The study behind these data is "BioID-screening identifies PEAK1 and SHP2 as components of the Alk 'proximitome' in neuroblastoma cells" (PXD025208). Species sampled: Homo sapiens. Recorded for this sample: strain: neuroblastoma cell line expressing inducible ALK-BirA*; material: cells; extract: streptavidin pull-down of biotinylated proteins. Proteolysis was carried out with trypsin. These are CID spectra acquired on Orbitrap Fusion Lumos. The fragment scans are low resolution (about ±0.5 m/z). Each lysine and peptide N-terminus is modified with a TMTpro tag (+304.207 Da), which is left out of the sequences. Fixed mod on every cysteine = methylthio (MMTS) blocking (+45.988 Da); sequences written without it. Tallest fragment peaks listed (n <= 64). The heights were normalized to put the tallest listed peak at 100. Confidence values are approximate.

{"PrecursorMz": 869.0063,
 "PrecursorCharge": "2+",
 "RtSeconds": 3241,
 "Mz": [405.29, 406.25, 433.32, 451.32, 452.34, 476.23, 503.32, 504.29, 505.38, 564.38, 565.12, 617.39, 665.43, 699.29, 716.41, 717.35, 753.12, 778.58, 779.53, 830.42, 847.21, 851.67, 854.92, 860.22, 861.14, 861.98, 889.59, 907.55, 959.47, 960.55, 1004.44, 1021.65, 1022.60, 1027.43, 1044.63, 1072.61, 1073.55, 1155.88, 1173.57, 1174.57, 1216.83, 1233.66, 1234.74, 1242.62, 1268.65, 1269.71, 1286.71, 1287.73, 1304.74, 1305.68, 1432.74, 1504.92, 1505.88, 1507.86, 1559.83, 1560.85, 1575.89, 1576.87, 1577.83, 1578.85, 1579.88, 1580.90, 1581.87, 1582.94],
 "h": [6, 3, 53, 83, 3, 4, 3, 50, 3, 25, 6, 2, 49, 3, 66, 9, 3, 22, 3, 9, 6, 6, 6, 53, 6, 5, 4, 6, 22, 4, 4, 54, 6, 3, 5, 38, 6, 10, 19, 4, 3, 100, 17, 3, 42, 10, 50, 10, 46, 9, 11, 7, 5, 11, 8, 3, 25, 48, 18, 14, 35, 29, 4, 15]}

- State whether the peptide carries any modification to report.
  No modification to report.

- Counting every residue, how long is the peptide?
  Number of residues: 10.

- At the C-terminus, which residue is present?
  K, lysine.

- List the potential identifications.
  - QAPDNEITIK	99%

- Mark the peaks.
  405.29 a1, 433.32 b1, 451.32 y1, 452.34 y1 13C, 476.23 a2, 504.29 b2, 505.38 b2 13C, 564.38 y2, 617.39 y8^2, 665.43 y3, 699.29 b4-NH3, 716.41 b4, 717.35 b4 13C, 778.58 y4, 779.53 y4 13C, 830.42 b5, 860.22 p-H2O^2, 889.59 y5-H2O, 907.55 y5, 959.47 b6, 960.55 b6 13C, 1021.65 y6, 1022.60 y6 13C, 1044.63 a7, 1072.61 b7, 1073.55 b7 13C, 1173.57 b8, 1174.57 b8 13C, 1233.66 y8, 1234.74 y8 13C, 1268.65 b9-H2O, 1286.71 b9, 1304.74 y9, 1305.68 y9 13C

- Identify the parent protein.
  Cell growth-regulating nucleolar protein (LYAR, Q9NX58), residues 321 to 330.

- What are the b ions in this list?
  b1, b2, b4, b5, b6, b7, b8 and b9.

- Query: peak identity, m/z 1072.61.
  Identity of m/z 1072.61: b7 - the first 7 residues (QAPDNEI), charge 1+.

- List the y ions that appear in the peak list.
  y1, y2, y3, y4, y5, y6, y8 and y9.